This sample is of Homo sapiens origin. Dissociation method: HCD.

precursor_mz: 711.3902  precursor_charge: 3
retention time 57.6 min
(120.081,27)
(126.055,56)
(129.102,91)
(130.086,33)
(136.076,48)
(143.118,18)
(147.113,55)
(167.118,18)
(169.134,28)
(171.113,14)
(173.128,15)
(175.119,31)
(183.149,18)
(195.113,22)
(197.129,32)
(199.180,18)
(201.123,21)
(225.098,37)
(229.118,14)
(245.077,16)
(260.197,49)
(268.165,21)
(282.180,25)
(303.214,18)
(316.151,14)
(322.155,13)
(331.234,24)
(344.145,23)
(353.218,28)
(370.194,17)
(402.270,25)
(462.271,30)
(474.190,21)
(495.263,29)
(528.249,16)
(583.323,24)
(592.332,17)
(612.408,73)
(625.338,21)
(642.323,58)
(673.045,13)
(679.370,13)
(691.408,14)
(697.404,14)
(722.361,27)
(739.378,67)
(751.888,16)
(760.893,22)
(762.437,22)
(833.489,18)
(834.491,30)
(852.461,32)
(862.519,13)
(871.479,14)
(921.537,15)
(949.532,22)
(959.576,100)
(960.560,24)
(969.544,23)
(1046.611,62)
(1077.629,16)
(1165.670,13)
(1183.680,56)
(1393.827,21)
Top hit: PPPVAYNPIHSPSYPLAALK, 99%
PTMs: none
Formula: C102H154N24O26
Calculated monoisotopic mass: 2131.1466 Da
Mass error: +1.0 ppm
Explained intensity: 48%
Species: Homo sapiens
Stretches of unproven order: P3-V4, P8-I9, H10-P12, S13-Y14, P15-L16
Annotated peaks: 129.10 [y1-H2O], 130.09 [y1-NH3], 136.08 [imm Y], 147.11 [y1], 167.12 [a2], 195.11 [b2], 260.20 [y2], 268.17 [int. PVA], 282.18 [int. PLA], 331.23 [y3], 353.22 [int. PLAA], 402.27 [y4], 462.27 [b5], 583.32 [y11-H2O²⁺], 592.33 [y11²⁺], 612.41 [y6], 625.34 [b6], 642.32 [int. PPVAYN], 697.40 [y13²⁺], 722.36 [b7-NH3], 739.38 [b7], 751.89 [b14-H2O²⁺], 760.89 [b14²⁺], 862.52 [y8], 871.48 [y16²⁺], 949.53 [b9], 969.54 [y18²⁺]